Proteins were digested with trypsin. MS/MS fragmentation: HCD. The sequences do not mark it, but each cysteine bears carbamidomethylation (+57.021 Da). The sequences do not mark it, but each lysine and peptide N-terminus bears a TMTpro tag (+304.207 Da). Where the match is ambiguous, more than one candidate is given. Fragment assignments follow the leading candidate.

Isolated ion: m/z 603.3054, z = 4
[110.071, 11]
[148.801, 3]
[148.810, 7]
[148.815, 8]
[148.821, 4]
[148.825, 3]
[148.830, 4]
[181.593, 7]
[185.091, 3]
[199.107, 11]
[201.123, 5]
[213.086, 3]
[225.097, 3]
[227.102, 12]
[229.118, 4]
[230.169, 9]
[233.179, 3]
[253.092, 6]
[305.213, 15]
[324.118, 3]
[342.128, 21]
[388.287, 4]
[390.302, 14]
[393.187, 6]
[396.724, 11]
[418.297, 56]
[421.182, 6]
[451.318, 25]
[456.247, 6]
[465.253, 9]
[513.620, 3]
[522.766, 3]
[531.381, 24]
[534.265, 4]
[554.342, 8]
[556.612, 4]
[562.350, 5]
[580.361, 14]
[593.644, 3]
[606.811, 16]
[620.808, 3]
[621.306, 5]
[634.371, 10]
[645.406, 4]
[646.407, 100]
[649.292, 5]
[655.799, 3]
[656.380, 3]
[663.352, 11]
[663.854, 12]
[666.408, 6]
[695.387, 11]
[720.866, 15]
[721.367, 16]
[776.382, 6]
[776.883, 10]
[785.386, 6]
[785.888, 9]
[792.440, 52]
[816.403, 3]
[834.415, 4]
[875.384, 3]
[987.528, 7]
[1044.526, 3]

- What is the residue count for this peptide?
  Its length is 15 residues.

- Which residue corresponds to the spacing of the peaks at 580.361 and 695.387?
  Delta = 115.026; match: aspartate (D) (residue mass 115.027).

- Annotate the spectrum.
  451.32 y1 +K, 580.36 y2 +E, 695.39 y3 +D, 792.44 y4 +P, 396.72 y4++, 465.25 y5++ +H, 1044.53 y6 +D, 522.77 y6++, 655.80 y8++ +S[Phospho]V, 418.30 b1 +L, 531.38 b2 +L, 646.41 b3 +D, 987.53 b6 +PED, 562.35 y2-H2O, 456.25 y5-H2O++, 606.81 y8-H3PO4++, 663.35 y9-H3PO4++, 720.87 y10-H3PO4++, 785.39 y11-H3PO4++, 390.30 a1, 185.09 internal DP-CO, 199.11 internal PE-CO, 201.12 internal LD-CO, 213.09 internal DP, 225.10 internal DH-CO, 227.10 internal PE, 229.12 internal LD, 253.09 internal DH, 324.12 internal DPE-H2O, 342.13 internal DPE, 110.07 imm H, 305.21 intact tag, 663.85 y9-H3PO4++ isotope, 721.37 y10-H3PO4++ isotope, 785.89 y11-H3PO4++ isotope

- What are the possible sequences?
  1) LLDPEDIS[Phospho]VDHPDEK 99%

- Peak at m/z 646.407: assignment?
  The peak at m/z 646.407 comes from b3, that is, the first 3 residues (LLD), charge 1+.

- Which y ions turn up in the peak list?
  y1, y2, y3, y4, y5, y6 and y8.

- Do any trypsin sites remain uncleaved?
  None present.